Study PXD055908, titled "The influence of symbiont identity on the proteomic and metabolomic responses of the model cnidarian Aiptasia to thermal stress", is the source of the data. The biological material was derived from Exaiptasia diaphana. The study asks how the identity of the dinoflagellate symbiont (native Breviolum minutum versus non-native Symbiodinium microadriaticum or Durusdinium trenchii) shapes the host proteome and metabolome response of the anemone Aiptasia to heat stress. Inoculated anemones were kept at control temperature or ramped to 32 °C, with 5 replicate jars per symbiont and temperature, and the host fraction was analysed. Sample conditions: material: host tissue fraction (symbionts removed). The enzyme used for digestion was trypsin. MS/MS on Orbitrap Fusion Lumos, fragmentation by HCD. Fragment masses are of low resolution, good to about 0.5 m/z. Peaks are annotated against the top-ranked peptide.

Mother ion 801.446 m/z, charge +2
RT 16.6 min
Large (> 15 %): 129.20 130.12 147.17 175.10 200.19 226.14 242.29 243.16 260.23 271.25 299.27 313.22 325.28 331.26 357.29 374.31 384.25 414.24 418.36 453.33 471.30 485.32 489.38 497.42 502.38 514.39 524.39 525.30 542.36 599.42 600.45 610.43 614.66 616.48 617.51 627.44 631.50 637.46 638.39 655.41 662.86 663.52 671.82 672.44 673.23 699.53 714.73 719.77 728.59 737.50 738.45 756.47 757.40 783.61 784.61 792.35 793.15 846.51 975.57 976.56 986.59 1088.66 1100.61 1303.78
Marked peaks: y1 147.17; y2 260.23; y3 374.31; y4 502.38; y5 616.48; y7 846.51; y8 975.57; y9 1088.66; y11 1303.78; y13²⁺ 737.50; b3 299.27; b5 514.39; b6 627.44; b7 756.47; b9 986.59; b10 1100.61; y1-H2O 129.20; y2-H2O 242.29; y3-NH3 357.29; y4-NH3 485.32; b5-NH3 497.42; b6-NH3 610.43; a3 271.25; a6 or y5-NH3 599.42; b13²⁺ or y13-H2O²⁺ 728.59; precursor-H2O²⁺ 792.35; y8+i 976.56
Call: KGISQLETENKNLK (99%)
PTMs: none; Monoisotopic mass: 1600.8784 Da; Backbone bonds with an ion: 10 of 13; From protein: Uncharacterized protein (A0A913XQA7); Location: 2262-2275; Species: Exaiptasia diaphana; Order not shown by the fragments: G2-I3, S4-Q5, T8-E9